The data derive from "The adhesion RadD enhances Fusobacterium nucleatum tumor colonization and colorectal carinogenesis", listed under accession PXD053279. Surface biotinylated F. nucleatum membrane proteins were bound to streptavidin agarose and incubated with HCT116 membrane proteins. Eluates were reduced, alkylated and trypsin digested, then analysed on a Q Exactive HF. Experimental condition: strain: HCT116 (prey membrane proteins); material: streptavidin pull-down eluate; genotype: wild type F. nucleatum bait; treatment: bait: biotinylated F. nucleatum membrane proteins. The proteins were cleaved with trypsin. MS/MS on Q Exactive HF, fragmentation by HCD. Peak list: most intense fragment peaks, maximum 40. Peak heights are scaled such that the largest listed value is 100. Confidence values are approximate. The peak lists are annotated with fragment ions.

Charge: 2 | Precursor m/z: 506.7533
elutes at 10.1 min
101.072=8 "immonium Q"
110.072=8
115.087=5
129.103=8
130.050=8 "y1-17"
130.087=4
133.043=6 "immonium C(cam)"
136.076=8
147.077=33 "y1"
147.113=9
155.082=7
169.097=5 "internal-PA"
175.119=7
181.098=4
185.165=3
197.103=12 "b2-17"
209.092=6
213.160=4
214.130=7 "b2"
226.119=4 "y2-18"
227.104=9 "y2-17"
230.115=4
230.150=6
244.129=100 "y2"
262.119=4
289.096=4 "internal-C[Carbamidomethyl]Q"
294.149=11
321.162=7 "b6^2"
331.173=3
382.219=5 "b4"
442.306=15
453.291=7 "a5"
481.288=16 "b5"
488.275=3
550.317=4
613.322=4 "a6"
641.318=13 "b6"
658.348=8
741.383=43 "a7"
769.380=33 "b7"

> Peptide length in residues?
The peptide is 9 residues long.

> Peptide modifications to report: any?
Yes, this peptide has carbamidomethylation on C6.

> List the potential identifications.
* GRPAVC[Carbamidomethyl]QPQ	0.99

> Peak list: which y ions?
y1 and y2.